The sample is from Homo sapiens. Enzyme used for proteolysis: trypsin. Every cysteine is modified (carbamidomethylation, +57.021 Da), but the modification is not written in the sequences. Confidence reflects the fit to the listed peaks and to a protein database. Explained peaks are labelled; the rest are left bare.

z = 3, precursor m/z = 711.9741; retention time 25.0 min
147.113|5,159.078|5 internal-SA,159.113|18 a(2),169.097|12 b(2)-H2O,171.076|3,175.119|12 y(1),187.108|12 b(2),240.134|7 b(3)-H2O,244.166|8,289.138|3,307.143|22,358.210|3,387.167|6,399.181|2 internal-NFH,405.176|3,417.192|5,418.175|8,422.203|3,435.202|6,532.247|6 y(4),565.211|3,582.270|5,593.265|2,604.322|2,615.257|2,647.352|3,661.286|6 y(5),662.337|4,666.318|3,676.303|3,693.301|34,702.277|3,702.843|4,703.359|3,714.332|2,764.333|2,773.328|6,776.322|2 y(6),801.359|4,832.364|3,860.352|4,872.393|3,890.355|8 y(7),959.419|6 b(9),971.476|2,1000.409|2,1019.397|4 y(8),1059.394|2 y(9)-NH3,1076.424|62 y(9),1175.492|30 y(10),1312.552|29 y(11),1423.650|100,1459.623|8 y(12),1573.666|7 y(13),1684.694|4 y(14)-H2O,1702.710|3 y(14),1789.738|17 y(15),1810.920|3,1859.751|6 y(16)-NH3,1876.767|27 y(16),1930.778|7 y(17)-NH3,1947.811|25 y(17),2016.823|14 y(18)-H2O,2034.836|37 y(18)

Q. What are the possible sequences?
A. VSASSENFHVGENDENQDR
Estimated confidence: 0.99

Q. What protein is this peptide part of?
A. Sodium- and chloride-dependent neutral and basic amino acid transporter B(0+) (SLC6A14, Q9UN76), residues 18 to 36.